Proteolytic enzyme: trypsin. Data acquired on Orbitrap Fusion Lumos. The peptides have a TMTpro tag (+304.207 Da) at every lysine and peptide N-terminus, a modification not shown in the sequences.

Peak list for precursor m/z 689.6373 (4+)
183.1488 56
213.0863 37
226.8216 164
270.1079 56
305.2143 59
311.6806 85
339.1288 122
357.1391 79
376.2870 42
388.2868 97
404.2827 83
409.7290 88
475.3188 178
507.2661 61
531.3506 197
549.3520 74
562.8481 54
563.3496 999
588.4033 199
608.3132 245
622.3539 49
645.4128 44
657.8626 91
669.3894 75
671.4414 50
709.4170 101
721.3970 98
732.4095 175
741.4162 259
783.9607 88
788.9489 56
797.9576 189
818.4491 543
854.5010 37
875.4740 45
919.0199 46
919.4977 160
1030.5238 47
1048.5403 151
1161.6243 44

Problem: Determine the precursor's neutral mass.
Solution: 2754.520 Da [(m/z − 1.00728) × 4].

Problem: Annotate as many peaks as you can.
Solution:
- 507.2661: y4
- 608.3132: y5
- 721.3970: y6
- 818.4491: y7
- 409.7290: y7²⁺
- 919.4977: y8
- 1048.5403: y9
- 1161.6243: y10
- 475.3188: b2
- 622.3539: b3
- 563.3496: b5²⁺
- 669.3894: b7²⁺
- 741.4162: b9²⁺
- 797.9576: b10²⁺
- 854.5010: b11²⁺
- 919.0199: b12²⁺
- 1030.5238: y9-H2O
- 732.4095: b9-H2O²⁺
- 788.9489: b10-H2O²⁺
- 213.0863: int PD
- 270.1079: int PDG
- 357.1391: int PDGS
- 305.2143: intact tag

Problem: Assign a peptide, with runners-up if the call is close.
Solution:
1. GLM(+15.99)AKPDGSIIETPITANFR, 99%

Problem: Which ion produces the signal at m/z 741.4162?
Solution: m/z 741.4162 corresponds to b9²⁺, i.e. the first 9 residues (GLMAKPDGS), charge 2+.

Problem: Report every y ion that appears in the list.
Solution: y4, y5, y6, y7, y8, y9 and y10.

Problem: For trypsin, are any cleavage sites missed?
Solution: Zero missed sites.